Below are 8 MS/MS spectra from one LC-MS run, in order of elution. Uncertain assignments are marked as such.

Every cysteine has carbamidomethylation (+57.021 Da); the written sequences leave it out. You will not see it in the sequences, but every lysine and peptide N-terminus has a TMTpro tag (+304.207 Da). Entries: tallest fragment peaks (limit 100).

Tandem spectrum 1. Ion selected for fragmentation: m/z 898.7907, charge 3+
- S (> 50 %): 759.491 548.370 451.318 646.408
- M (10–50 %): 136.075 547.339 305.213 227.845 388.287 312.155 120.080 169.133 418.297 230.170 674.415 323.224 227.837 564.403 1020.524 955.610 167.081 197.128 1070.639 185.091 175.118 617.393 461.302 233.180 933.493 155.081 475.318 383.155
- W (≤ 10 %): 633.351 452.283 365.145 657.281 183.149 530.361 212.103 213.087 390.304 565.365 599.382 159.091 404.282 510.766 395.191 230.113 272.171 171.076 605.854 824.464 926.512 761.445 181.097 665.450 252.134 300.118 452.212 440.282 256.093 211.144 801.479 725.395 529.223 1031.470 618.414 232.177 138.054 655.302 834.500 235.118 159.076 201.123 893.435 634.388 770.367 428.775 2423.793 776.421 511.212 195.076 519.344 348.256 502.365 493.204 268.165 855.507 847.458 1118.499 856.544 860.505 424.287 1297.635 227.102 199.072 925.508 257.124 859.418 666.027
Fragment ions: 451.32 y1, 548.37 y2, 859.42 y5, 1031.47 y7, 1118.50 y8, 418.30 b1, 547.34 b2, 646.41 b3, 759.49 b4, 856.54 b5, 955.61 b6, 1070.64 b7, 530.36 y2-H2O, 617.39 y3-H2O, 674.42 y4-H2O, 761.45 y5-H3PO4, 933.49 y7-H3PO4, 1020.52 y8-H3PO4, 510.77 y8-H3PO4(2+), 1297.64 y11-H3PO4, 390.30 a1, 519.34 a2, 618.41 a3, 159.08 TG internal, 167.08 SP-H2O internal, 169.13 PV-CO internal, 183.15 LP-CO internal, 185.09 SP internal, 197.13 PV internal, 211.14 LP internal, 212.10 TGA-H2O internal, 230.11 TGA internal, 312.16 PVD internal, 365.15 GGYS internal, 136.08 Imm-Y, 305.21 intact tag
Proposed peptides:
* IEVLPVDTGAGGYSGN(deam)S(ph)GSPK 90%
Chemical formula: C102[13C]14H187N24[15N]4O42P
Calculated mass: 2693.3446 Da
Error: +2.1 ppm
Protein match: USP6 N-terminal-like protein (USP6NL, Q92738)
Taxon: Homo sapiens
Residues the ladder does not order: T8-Y13, G15-N16, S17-S19

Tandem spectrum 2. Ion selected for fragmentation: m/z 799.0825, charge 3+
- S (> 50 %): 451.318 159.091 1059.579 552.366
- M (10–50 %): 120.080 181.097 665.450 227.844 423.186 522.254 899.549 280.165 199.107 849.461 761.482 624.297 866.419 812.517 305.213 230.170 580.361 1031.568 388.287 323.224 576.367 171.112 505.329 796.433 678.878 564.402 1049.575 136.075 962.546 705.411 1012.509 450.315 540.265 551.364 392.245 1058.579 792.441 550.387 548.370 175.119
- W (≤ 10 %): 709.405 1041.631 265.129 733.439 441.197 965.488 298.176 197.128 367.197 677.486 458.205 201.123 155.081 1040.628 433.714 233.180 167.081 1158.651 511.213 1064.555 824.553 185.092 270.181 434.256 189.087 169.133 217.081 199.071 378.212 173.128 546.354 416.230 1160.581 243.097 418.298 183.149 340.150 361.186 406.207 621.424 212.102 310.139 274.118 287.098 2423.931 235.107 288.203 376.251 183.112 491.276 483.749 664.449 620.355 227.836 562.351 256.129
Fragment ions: 451.32 y1, 580.36 y2, 709.41 y3, 796.43 y4, 1012.51 y6, 392.25 b1, 505.33 b2, 576.37 b3, 705.41 b4, 792.44 b5, 849.46 b6, 962.55 b7, 1049.58 b8, 562.35 y2-H2O, 1031.57 b8-H2O, 548.37 a3, 120.08 Imm-F, 159.09 Imm-W, 305.21 intact tag
Proposed peptides:
* SLAESGLSWFSESEEK with an M+1 precursor 99%
Chemical formula: C94[13C]14H166N20[15N]4O36
Calculated mass: 2393.2248 Da
Protein match: Neuron navigator 1 (NAV1, Q8NEY1)
Taxon: Homo sapiens
Residues the ladder does not order: W9-F10, S11-E12

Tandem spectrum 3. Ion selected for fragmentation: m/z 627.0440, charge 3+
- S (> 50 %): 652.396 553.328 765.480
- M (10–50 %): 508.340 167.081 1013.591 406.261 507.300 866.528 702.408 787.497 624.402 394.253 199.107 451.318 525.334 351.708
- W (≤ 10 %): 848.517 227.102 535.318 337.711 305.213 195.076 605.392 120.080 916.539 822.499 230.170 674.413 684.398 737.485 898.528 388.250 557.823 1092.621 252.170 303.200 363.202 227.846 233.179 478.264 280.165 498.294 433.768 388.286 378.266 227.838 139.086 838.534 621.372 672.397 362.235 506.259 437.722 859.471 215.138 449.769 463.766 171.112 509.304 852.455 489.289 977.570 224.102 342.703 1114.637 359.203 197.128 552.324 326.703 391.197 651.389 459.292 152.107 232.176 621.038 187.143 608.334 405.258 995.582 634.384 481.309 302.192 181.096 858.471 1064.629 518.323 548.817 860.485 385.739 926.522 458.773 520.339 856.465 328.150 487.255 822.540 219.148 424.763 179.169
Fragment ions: 451.32 y1, 508.34 y2, 605.39 y3, 303.20 y3(2+), 674.41 y4, 337.71 y4(2+), 787.50 y5, 394.25 y5(2+), 916.54 y6, 458.77 y6(2+), 1013.59 y7, 507.30 y7(2+), 1114.64 y8, 557.82 y8(2+), 406.26 b1, 553.33 b2, 652.40 b3, 765.48 b4, 866.53 b5, 1092.62 b7, 385.74 y5-NH3(2+), 898.53 y6-H2O, 449.77 y6-H2O(2+), 995.58 y7-H2O, 498.29 y7-H2O(2+), 548.82 y8-H2O(2+), 535.32 b2-H2O, 634.38 b3-H2O, 848.52 b5-H2O, 378.27 a1, 525.33 a2, 624.40 a3, 737.49 a4, 838.53 a5, 1064.63 a7, 621.04 precursor-H2O(3+), 621.37 precursor-NH3(3+), 139.09 S(-h2o)P-CO internal, 167.08 S(-h2o)P internal, 171.11 TP-CO internal, 181.10 TP-H2O internal, 187.14 LT-CO internal, 197.13 LT-H2O internal, 199.11 TP internal, 215.14 LT internal, 224.10 S(-h2o)PG internal, 227.10 PE internal, 280.17 LS(-h2o)P internal, 328.15 TPE internal, 506.26 PELS(-h2o)P internal, 120.08 Imm-F, 305.21 intact tag
Proposed peptides:
* TFVLTPELS(-h2o)PGK 90%
Chemical formula: C76[13C]14H145N15[15N]4O23
Calculated mass: 1878.1112 Da
Error: -0.5 ppm
Protein match: Mdm2-binding protein (MTBP, Q96DY7)
Taxon: Homo sapiens
Residues the ladder does not order: none

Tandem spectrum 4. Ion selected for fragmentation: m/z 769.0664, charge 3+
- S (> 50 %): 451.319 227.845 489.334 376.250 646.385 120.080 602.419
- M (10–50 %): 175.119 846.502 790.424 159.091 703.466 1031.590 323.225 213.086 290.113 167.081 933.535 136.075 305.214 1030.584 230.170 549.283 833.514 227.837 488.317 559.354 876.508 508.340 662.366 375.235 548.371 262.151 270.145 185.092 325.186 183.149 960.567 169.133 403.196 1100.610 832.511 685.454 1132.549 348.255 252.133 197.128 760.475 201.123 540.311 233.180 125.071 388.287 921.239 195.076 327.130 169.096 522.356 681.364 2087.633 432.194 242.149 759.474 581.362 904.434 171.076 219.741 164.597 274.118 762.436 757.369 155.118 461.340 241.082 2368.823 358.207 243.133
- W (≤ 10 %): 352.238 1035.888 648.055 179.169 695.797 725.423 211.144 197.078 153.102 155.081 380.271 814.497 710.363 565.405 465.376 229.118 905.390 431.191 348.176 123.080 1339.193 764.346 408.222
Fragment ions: 175.12 y1, 262.15 y2, 375.24 y3, 488.32 y4, 559.35 y5, 646.39 y6, 759.47 y7, 846.50 y8, 933.54 y9, 1030.58 y10, 376.25 b1, 489.33 b2, 602.42 b3, 703.47 b4, 832.51 b5, 960.57 b6, 358.21 y3-NH3, 685.45 b4-H2O, 814.50 b5-H2O, 348.26 a1, 461.34 a2, 305.21 intact tag, 760.48 y7 isotope, 833.51 b5 isotope, 1031.59 y10 isotope
Proposed peptides:
* AILTQ(deam)QM(ox)S(ph)PSSLSALLSR with an M+1 precursor 90%
Chemical formula: C89[13C]7H168N23[15N]2O35PS
Calculated mass: 2303.1769 Da
Protein match: Kinesin-like protein KIF17 (KIF17, Q9P2E2)
Taxon: Homo sapiens
Residues the ladder does not order: M7-S8

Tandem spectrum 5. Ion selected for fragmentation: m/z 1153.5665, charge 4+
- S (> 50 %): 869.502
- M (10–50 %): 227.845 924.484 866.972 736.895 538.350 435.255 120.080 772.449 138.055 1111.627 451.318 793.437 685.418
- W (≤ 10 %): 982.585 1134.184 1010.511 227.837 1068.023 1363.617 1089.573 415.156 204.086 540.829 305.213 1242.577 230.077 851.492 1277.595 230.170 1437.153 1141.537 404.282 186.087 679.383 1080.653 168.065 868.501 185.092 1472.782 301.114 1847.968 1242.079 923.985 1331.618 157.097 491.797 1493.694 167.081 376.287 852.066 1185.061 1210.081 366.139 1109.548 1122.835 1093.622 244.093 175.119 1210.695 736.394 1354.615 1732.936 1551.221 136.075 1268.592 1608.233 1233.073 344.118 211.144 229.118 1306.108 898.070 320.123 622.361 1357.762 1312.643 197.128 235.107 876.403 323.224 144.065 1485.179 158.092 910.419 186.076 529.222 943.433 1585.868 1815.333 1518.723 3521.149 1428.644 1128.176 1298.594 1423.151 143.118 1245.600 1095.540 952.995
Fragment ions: 451.32 y1, 538.35 y2, 685.42 y3, 772.45 y4, 869.50 y5, 435.26 y5(2+), 982.59 y6, 491.80 y6(2+), 1111.63 y7, 1210.70 y8, 404.28 b1, 1080.65 b4, 540.83 b4(2+), 622.36 b5(2+), 1357.76 b6, 679.38 b6(2+), 1472.78 b7, 736.90 b7(2+), 1585.87 b8, 793.44 b8(2+), 1732.94 b9, 866.97 b9(2+), 1847.97 b10, 924.48 b10(2+), 953.00 b11(2+), 1010.51 b12(2+), 1068.02 b13(2+), 1141.54 b14(2+), 1185.06 b15(2+), 1242.08 b16(2+), 1277.60 b17(2+), 1306.11 b18(2+), 1363.62 b19(2+), 1437.15 b20(2+), 1493.69 b21(2+), 1608.23 b23(2+), 851.49 y5-H2O, 1093.62 y7-H2O, 1233.07 b16-H2O(2+), 1268.59 b17-H2O(2+), 1354.62 b19-H2O(2+), 1428.64 b20-NH3(2+), 1485.18 b21-NH3(2+), 376.29 a1, 157.10 PS-CO internal, 158.09 NA-CO internal, 167.08 PS-H2O internal, 185.09 PS internal, 186.09 NA internal, 211.14 IP internal, 229.12 DL internal, 230.08 ND internal, 235.11 SF internal, 244.09 AGD internal, 301.11 DNA internal, 320.12 FDG internal, 344.12 NDN internal, 415.16 NDNA internal, 120.08 Imm-F, 136.08 Imm-Y, 305.21 intact tag, 1242.58 b16(2+) isotope
Proposed peptides:
* VEKDYNDLFDGDDM(ox)SNAGDFLNDNAVEIPSFSK with an M+1 precursor 95%
Chemical formula: C183[13C]21H308N42[15N]6O70S
Calculated mass: 4609.2264 Da
Protein match: WD repeat and HMG-box DNA-binding protein 1 (WDHD1, O75717)
Taxon: Homo sapiens
Residues the ladder does not order: E2-D4, N22-D23, N24-A25

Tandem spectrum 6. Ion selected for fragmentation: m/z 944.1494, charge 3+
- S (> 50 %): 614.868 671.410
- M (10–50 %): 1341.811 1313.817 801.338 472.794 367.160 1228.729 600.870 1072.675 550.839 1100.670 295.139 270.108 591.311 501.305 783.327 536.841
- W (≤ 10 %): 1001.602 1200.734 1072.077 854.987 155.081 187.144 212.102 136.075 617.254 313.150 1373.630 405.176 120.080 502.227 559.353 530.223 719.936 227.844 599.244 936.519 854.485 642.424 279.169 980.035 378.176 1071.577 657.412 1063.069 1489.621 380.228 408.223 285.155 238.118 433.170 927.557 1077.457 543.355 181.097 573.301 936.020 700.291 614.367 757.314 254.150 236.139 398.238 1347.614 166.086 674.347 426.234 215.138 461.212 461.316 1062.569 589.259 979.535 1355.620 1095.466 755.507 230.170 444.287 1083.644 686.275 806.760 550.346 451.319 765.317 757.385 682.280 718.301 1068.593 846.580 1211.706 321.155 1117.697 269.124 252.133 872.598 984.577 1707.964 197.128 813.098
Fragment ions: 166.09 y1, 279.17 y2, 591.31 y6, 1489.62 y14, 461.32 b1, 472.79 b6(2+), 1001.60 b7, 501.31 b7(2+), 1100.67 b8, 550.84 b8(2+), 1228.73 b9, 614.87 b9(2+), 1341.81 b10, 671.41 b10(2+), 719.94 b11(2+), 1707.96 b14, 854.49 b14(2+), 936.02 b15(2+), 979.54 b16(2+), 573.30 y6-H2O, 674.35 y7-H3PO4, 543.36 b2-NH3, 642.42 b3-NH3, 755.51 b4-NH3, 927.56 b6-NH3, 984.58 b7-NH3, 1083.64 b8-NH3, 1211.71 b9-NH3, 1071.58 b18-H3PO4(2+), 1072.68 a8, 1200.73 a9, 1313.82 a10, 155.08 PG internal, 187.14 TL-CO internal, 197.13 TL-H2O internal, 212.10 PGG internal, 215.14 TL internal, 252.13 PPG internal, 270.11 PGD internal, 285.16 GVQ internal, 313.15 PGGT internal, 367.16 PPGD internal, 398.24 GVQL internal, 426.23 PGGTL internal, 433.17 PGDY internal, 530.22 PPGDY internal, 617.25 PPGDYS internal, 120.08 Imm-F, 136.08 Imm-Y, 854.99 b14(2+) isotope, 936.52 b15(2+) isotope, 980.04 b16(2+) isotope, 1072.08 b18-H3PO4(2+) isotope
Proposed peptides:
* RVVLGDGVQLPPGDYSTT(ph)PGGTLF 70%
* RVVLGDGVQLPPGDYST(ph)TPGGTLF 20%
* RVVLGDGVQLPPGDYS(ph)TTPGGTLF 10%
Protein match: Eukaryotic translation initiation factor 4E-binding protein 1 (EIF4EBP1, Q13541)
Taxon: Homo sapiens

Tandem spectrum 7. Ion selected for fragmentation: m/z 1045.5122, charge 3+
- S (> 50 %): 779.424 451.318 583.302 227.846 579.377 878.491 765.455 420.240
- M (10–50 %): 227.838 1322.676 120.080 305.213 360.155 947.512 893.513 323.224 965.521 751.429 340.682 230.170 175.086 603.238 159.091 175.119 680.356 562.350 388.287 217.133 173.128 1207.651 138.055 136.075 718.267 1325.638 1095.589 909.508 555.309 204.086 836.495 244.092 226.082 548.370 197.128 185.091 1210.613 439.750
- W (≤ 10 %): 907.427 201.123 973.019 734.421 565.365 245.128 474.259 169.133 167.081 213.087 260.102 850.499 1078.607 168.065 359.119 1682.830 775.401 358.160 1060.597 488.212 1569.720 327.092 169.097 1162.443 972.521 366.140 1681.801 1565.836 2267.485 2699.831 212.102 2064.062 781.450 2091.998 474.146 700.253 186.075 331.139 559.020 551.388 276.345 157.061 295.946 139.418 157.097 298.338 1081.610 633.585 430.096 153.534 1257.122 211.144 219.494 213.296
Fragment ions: 451.32 y1, 579.38 y2, 765.46 y3, 836.50 y4, 893.51 y5, 1095.59 y6, 1210.61 y7, 1325.64 y8, 420.24 b1, 583.30 b2, 680.36 b3, 779.42 b4, 878.49 b5, 965.52 b6, 1078.61 b7, 1207.65 b8, 1322.68 b9, 562.35 y2-NH3, 947.51 b6-H2O, 1060.60 b7-H2O, 555.31 a2, 751.43 a4, 850.50 a5, 169.13 PV-CO internal, 173.13 SI-CO internal, 185.09 DP-CO internal, 197.13 PV internal, 201.12 SI internal, 213.09 DP internal, 217.13 PF-CO internal, 244.09 DQ internal, 245.13 PF internal, 260.10 W(ox)G internal, 331.14 W(ox)GA internal, 358.16 IED internal, 359.12 DQD internal, 360.16 DPF internal, 474.15 DQDD internal, 488.21 PFDQ internal, 603.24 PFDQD internal, 718.27 PFDQDD internal, 120.08 Imm-F, 136.08 Imm-Y, 159.09 Imm-W, 305.21 intact tag
Proposed peptides:
* DYPVVSIEDPFDQDDW(ox)GAWQK 75%
* other 25%

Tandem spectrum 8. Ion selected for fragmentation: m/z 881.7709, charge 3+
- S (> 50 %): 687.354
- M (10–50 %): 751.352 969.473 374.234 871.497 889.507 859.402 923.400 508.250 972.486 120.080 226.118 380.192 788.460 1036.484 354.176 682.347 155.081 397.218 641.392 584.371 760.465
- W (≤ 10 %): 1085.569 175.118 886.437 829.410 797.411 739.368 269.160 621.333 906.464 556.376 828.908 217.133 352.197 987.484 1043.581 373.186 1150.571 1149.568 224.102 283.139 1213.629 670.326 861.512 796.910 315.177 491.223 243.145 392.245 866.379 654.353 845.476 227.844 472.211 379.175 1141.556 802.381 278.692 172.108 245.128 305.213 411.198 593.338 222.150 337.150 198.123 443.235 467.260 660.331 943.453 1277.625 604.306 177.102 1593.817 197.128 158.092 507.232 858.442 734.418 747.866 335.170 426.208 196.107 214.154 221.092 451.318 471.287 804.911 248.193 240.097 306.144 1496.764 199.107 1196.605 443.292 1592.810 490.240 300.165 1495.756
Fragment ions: 175.12 y1, 379.18 y3, 507.23 y4, 751.35 y6, 866.38 y7, 923.40 y8, 1036.48 y9, 1149.57 y10, 1277.63 y11, 828.91 y15(2+), 472.21 b1, 682.35 b3, 739.37 b4, 886.44 b5, 987.48 b6, 1141.56 b8, 158.09 y1-NH3, 315.18 y3-CH4SO, 443.24 y4-CH4SO, 687.35 y6-CH4SO, 802.38 y7-CH4SO, 859.40 y8-CH4SO, 972.49 y9-CH4SO, 1085.57 y10-CH4SO, 1213.63 y11-CH4SO, 1495.76 y14-CH4SO, 1592.81 y15-CH4SO, 796.91 y15-CH4SO(2+), 471.29 b2-H3PO4, 584.37 b3-H3PO4, 641.39 b4-H3PO4, 788.46 b5-H3PO4, 889.51 b6-H3PO4, 969.47 b6-H2O, 1043.58 b8-H3PO4, 654.35 a3, 858.44 a5, 283.14 GPQ internal, 306.14 GFT internal, 354.18 PQQ internal, 373.19 PFQ internal, 380.19 PGPQ internal, 411.20 GPQQ internal, 467.26 PQQL internal, 508.25 PGPQQ internal, 621.33 PGPQQL internal, 120.08 Imm-F, 305.21 intact tag, 797.41 y15-CH4SO(2+) isotope, 829.41 y15(2+) isotope, 1150.57 y10 isotope, 1496.76 y14-CH4SO isotope, 1593.82 y15-CH4SO isotope
Proposed peptides:
* S(ph)PIGFTPGPQQLLGDPFQGM(ox)R 99%
Chemical formula: C109[13C]7H181N28[15N]2O36PS
Calculated mass: 2642.2889 Da
Error: +0.8 ppm
Protein match: Eukaryotic translation initiation factor 4E transporter (EIF4ENIF1, Q9NRA8)
Taxon: Homo sapiens
Residues the ladder does not order: P2-I3, P7-G8, P9-Q10, P16-F17, G19-M20

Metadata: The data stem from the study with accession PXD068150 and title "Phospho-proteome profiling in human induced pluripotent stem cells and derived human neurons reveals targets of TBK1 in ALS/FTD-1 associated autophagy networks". Derived from Homo sapiens. The study identifies TBK1 phosphorylation targets linked to ALS/FTD by comparing isogenic induced pluripotent stem cell lines with different TBK1 genotypes, both as proliferating stem cells and as induced excitatory neurons. Samples were multiplexed with TMTpro 18-plex labels and analysed by phosphoproteomics normalised to protein abundance. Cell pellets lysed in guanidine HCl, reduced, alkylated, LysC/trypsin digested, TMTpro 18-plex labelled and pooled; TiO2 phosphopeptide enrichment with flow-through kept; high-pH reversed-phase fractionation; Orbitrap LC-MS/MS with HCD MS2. Conditions of this sample: method: TMTpro 18-plex, Orbitrap HCD MS2. Digestion of the proteins employed trypsin. Tandem mass spectra were obtained by HCD.